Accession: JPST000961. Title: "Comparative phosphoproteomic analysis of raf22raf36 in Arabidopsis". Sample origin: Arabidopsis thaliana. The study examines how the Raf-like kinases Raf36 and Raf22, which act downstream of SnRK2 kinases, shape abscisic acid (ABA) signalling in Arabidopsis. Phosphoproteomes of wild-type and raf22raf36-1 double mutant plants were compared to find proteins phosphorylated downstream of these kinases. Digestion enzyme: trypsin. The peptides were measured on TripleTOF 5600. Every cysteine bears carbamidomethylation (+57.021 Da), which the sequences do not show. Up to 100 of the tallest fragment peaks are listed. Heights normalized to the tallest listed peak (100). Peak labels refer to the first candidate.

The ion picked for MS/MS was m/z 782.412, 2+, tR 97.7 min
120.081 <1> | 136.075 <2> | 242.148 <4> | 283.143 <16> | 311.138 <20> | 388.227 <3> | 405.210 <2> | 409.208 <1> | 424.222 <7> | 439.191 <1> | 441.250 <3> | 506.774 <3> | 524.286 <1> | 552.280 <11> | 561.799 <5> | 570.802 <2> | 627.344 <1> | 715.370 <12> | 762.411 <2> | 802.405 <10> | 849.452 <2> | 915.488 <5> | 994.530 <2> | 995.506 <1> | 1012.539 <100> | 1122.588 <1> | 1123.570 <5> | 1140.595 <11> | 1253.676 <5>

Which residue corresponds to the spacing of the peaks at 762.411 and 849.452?
gap=87.041; residue=serine (S); residue mass=87.032

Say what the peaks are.
388.227 is y_4; 715.370 is y_7 +PTE; 802.405 is y_8 +S; 915.488 is y_9 +L; 1012.539 is y_10 +P; 506.774 is y_10^2; 1140.595 is y_11 +Q; 570.802 is y_11^2; 1253.676 is y_12 +I; 627.344 is y_12^2; 311.138 is b_2 +FY; 424.222 is b_3 +I; 552.280 is b_4 +Q; 762.411 is b_6 +PL; 849.452 is b_7 +S; 994.530 is y_10-18; 995.506 is y_10-17; 1122.588 is y_11-18; 1123.570 is y_11-17; 561.799 is y_11-18^2; 283.143 is a_2; 524.286 is a_4; 242.148 is int. IQ; 405.210 is int. YIQ; 120.081 is immonium F; 136.075 is immonium Y

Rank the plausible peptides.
{"FYIQPLSPTEAAAR": "very strong, 99%"}

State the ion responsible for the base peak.
For m/z 1012.539, the assignment is y_10: the last 10 residues (PLSPTEAAAR), charge 1+.

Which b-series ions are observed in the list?
b2, b3, b4, b6 and b7.